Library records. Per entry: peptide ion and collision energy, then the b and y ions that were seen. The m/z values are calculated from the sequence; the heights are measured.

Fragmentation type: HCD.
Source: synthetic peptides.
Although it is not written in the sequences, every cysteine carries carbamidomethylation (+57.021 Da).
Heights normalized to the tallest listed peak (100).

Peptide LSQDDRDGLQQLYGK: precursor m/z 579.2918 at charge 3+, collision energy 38
147.113/33 y1
201.123/31 b2
204.134/100 y2
367.198/89 y3
444.196/4 b8(2+)
480.282/25 y4
564.768/2 b10(2+)
589.320/10 y10(2+)
608.340/10 y5
628.797/4 b11(2+)
646.833/19 y11(2+)
704.347/15 y12(2+)
736.399/7 y6
768.376/13 y13(2+)
795.381/5 b14(2+)
811.892/34 y14(2+)
887.385/24 b8
906.504/6 y8
1000.469/6 b9
1021.531/3 y9
1128.528/3 b10
1256.587/16 b11
1407.686/2 y12

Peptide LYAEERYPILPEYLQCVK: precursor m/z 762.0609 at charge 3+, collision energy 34
136.075/80 imm(Y)
147.113/12 y1
246.181/7 y2
277.155/30 b2
348.192/5 b3
381.693/3 b6(2+)
406.212/34 y3
463.224/9 b7(2+)
511.751/15 b8(2+)
518.760/46 y8(2+)
534.270/23 y4
568.293/3 b9(2+)
575.302/5 y9(2+)
647.354/26 y5
761.902/10 y12(2+)
762.378/39 b6
810.418/53 y6
839.953/2 y13(2+)
904.474/7 y14(2+)
925.441/32 b7
939.460/29 y7
968.995/3 y15(2+)
1004.514/25 y16(2+)
1022.494/10 b8
1036.513/100 y8
1086.046/4 y17(2+)
1135.578/66 b9
1149.597/10 y9
1248.662/37 b10
1359.734/1 y11
1474.758/5 b12

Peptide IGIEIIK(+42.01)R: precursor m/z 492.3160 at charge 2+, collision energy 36
171.113/23 b2
175.119/26 y1
284.197/11 b3
345.224/14 y2
413.239/10 b4
458.309/38 y3
526.324/2 b5
571.393/66 y4
700.435/100 y5
813.519/18 y6
870.541/98 y7